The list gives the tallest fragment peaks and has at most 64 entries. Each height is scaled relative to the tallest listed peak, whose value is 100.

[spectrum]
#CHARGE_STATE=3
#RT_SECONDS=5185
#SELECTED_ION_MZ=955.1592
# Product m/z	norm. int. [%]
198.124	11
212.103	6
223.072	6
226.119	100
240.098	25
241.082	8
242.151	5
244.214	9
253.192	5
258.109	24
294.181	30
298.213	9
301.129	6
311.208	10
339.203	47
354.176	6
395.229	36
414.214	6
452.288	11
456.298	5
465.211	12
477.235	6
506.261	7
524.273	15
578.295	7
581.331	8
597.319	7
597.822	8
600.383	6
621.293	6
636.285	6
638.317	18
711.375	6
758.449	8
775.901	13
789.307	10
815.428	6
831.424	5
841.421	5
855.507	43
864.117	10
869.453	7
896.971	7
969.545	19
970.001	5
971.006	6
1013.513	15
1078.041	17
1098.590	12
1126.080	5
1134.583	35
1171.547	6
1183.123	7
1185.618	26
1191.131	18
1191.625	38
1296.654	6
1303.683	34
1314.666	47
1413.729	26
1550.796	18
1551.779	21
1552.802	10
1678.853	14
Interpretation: EQPQIIESFIQHVESENPSAAQLIR (confident)
PTMs: none; Theoretical neutral mass: 2862.4512 Da; Matched intensity: 71%; Cleavages seen: 16 of 24; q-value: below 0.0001; Protein match: UV excision repair protein RAD23 (EHI_001400, C4MAR5); Residues: 207-231; Taxon: Entamoeba histolytica; Measured neutral mass: 2862.456 Da; Order not fixed by the main ion series: E1-Q2, P3-Q4, F9-I10, S19-A20, A21-R25
Explained peaks: [(600.383, "y5"), (758.449, "y7"), (855.507, "y8"), (969.545, "y9"), (1098.590, "y10"), (1314.666, "y12"), (1413.729, "y13"), (1550.796, "y14"), (775.901, "y14(2+)"), (970.001, "y17(2+)"), (1013.513, "y18(2+)"), (1078.041, "y19(2+)"), (1134.583, "y20(2+)"), (1191.131, "y21(2+)"), (1303.683, "y23(2+)"), (869.453, "y23(3+)"), (258.109, "b2"), (1185.618, "b10"), (1678.853, "b14"), (1126.080, "y20-NH3(2+)"), (240.098, "b2-H2O"), (241.082, "b2-NH3"), (465.211, "b4-H2O"), (578.295, "b5-H2O"), (1296.654, "b11-NH3"), (831.424, "b14-NH3(2+)"), (198.124, "int(QP-CO)"), (212.103, "int(NP)"), (226.119, "int(QP)"), (242.151, "int(QI)"), (339.203, "int(PQI)"), (354.176, "int(QPQ)"), (452.288, "int(PQII)"), (477.235, "int(IESF)"), (581.331, "int(PQIIE)"), (1191.625, "y21(2+) iso1")]

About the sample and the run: Material from Entamoeba histolytica HM-1:IMSS was analysed. Sample details: strain: HM-1:IMSS; material: trophozoites; genotype: HA-EhRacM overexpression; treatment: DSP crosslinking; medium: BIS medium; extract: anti-HA co-immunoprecipitation eluate. The peptides result from digestion with trypsin. Run on Orbitrap Fusion Lumos.